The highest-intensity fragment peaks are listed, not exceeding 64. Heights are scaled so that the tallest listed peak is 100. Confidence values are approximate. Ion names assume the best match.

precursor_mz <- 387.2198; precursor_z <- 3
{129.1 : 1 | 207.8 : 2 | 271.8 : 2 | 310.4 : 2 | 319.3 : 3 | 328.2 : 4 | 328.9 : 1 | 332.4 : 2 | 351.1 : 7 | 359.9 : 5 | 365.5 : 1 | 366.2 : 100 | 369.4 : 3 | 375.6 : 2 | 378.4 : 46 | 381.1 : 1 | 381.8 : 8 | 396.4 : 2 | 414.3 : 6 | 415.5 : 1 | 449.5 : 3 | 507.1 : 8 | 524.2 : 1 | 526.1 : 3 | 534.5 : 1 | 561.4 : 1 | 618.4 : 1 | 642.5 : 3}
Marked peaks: {"y_9++ or b_9++": 507.1, "y_4": 414.3, "y_6++": 328.2, "y_8++": 449.5, "y_4++": 207.8, "y_4-H2O": 396.4}
Interpretation: M[+15.9949]DELIKPAVK
Certainty: 90%
Other candidates: nothing close
Mods: oxidation on M1
Monoisotopic mass: 1158.6318 Da
Bond coverage: 3 of 9
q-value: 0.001
Neutral mass: 1158.638 Da
Order not shown by the fragments: M1-D2, E3-L4, I5-K6, P7-K10

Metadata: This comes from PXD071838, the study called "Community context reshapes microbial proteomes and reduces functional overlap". Peptides were generated by digestion with trypsin. Fragmented using CID. Low-resolution MS/MS; allow 0.5 m/z on fragment masses.